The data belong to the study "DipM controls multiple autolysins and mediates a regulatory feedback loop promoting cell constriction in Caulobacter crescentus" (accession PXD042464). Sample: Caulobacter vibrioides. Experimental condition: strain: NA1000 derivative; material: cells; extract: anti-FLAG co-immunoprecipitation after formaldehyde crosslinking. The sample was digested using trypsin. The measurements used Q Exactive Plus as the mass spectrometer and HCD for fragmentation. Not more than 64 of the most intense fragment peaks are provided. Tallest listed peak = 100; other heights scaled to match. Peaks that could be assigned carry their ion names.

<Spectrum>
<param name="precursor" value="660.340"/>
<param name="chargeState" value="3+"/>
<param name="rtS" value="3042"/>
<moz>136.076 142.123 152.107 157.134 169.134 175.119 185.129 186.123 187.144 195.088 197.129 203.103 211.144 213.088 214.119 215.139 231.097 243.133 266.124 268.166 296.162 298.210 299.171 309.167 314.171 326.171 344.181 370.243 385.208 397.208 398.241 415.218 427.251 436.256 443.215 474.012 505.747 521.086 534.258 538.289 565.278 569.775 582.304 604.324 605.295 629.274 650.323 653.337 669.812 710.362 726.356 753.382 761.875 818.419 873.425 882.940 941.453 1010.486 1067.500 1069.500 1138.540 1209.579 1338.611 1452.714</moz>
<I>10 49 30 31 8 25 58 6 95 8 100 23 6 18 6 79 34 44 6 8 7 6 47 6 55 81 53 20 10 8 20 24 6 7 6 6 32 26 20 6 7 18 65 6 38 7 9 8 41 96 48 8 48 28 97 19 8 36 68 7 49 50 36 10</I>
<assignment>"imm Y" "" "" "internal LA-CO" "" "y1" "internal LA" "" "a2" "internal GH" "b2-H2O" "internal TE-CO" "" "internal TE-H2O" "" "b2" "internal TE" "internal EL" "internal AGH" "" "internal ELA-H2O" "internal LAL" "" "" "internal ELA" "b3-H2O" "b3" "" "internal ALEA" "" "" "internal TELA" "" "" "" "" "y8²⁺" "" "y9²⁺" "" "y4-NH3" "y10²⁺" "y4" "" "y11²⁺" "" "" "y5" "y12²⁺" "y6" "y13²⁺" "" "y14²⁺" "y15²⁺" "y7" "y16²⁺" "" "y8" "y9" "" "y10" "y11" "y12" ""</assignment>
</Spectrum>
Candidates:
1. LTELALEAAGHYGAPYFR 0.99
Mods: none; Elemental formula: C92H135N23O26; Calculated mass: 1977.9949 Da; Bonds covered: 14 of 17; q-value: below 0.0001; Precursor neutral mass: 1977.998 Da; Residues whose order the peaks leave open: L1-T2, P15-F17